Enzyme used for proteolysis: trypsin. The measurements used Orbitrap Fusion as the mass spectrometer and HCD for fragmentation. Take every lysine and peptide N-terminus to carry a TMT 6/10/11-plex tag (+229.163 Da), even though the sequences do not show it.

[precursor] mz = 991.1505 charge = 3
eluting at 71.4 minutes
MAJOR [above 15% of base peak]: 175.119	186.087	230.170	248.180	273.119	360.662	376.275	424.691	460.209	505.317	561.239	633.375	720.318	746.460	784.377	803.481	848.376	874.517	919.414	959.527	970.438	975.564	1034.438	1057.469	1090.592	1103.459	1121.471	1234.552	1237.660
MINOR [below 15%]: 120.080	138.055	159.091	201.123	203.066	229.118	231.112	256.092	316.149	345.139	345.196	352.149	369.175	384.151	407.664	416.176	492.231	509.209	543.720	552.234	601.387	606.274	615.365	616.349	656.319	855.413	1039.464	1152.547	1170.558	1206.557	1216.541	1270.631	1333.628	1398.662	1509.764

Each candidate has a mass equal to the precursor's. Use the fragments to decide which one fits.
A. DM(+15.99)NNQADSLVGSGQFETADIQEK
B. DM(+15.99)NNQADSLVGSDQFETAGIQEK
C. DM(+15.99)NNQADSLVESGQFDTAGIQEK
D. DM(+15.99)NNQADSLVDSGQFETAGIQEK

C fits best.

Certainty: 99%
Peak annotations:
  230.170 cleaved tag
  803.481 y5
  633.375 y3
  376.275 y1
  505.317 y2
  874.517 y6
  1121.471 b8
  975.564 y7
  1090.592 y8
  848.376 b5
  1103.459 b8-H2O
  970.438 b7-CH4SO
  1034.438 b7
  1234.552 b9
  1237.660 y9
  273.119 SGQ internal
  746.460 y4
  784.377 b5-CH4SO
  919.414 b6
  1057.469 b8-CH4SO
  186.087 GQ internal
  720.318 b4
  345.196 b1
  1333.628 b10
  1206.557 a9
  616.349 y3-NH3
  1170.558 b9-CH4SO
  492.231 b2
  203.066 DS internal
  229.118 VE internal
  855.413 b6-CH4SO
  606.274 b3
  201.123 SL internal
  1216.541 b9-H2O
  316.149 DSL internal
  1398.662 b11-CH4SO
  345.139 DTAG internal
  656.319 b4-CH4SO
  120.080 Imm-F
  615.365 y3-H2O
  1509.764 y12